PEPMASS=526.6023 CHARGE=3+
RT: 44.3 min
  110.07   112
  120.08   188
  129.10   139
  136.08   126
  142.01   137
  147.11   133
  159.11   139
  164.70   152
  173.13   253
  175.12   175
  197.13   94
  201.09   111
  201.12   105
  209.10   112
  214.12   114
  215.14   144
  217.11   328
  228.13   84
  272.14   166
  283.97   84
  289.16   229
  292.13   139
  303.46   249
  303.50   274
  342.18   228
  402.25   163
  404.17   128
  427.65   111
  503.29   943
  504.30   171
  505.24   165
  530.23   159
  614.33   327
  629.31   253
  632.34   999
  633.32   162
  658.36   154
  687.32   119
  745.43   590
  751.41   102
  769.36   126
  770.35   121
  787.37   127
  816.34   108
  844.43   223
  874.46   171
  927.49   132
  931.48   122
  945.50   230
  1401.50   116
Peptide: VNQYQAEIETLNR
Estimated probability: 0.99
Alternative assignments: none found
Calculated mass: 1576.7845 Da
Precursor error: +0.3 ppm
Bonds covered: 11 of 12
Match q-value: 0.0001
Protein match: Tumor suppressor protein 101 (TSG101, Q9VVA7)
Taxon: Drosophila melanogaster
Stretches of unproven order: V1-N2
Marked peaks:
175.12  y1
289.16  y2
402.25  y3
503.29  y4
632.34  y5
745.43  y6
874.46  y7
945.50  y8
214.12  b2
342.18  b3
505.24  b4
272.14  y2-NH3
614.33  y5-H2O
927.49  y8-H2O
687.32  b6-NH3
816.34  b7-NH3
197.13  internal-TL-H2O
201.09  internal-AE
215.14  internal-TL
292.13  internal-QY
136.08  imm Y

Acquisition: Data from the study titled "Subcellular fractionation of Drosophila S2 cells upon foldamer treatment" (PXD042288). Origin (species): Drosophila melanogaster. Sample details: material: cultured cells; medium: Schneider's Drosophila medium; time: 48 h. The protease used was trypsin. Acquisition: HCD on Q Exactive HF.